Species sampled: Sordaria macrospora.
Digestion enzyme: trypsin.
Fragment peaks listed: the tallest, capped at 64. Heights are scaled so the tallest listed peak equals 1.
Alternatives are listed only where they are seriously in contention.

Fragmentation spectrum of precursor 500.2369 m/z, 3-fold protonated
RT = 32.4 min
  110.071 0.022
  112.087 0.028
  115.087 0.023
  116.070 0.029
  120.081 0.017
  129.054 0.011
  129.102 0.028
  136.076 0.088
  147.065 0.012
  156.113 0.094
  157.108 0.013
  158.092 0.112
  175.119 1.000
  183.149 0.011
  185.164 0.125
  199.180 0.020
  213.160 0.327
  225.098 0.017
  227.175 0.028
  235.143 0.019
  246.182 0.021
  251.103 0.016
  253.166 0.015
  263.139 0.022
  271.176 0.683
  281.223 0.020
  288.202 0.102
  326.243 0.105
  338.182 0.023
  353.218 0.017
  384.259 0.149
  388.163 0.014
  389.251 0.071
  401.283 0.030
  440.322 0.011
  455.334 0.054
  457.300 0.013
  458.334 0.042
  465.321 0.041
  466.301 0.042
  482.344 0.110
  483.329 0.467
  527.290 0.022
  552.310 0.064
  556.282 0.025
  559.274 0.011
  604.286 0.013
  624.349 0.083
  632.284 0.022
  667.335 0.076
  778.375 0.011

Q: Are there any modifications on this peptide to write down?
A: No.

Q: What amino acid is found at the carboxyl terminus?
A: Arginine, symbol R.

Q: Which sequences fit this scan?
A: ISHYMAEDYTLR, 0.99

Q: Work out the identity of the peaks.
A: 175.119 [y1]; 271.176 [y2-NH3]; 158.092 [y1-NH3]; 288.202 [y2]; 136.076 [imm(Y)]; 667.335 [y5]; 389.251 [y3]; 552.310 [y4]; 112.087 [imm(R-NH3)]; 338.182 [b3]; 632.284 [b5]; 110.071 [imm(H)]; 225.098 [internal SH]; 388.163 [internal SHY]; 157.108 [y1-H2O]; 604.286 [a5]; 778.375 [y6-H2O]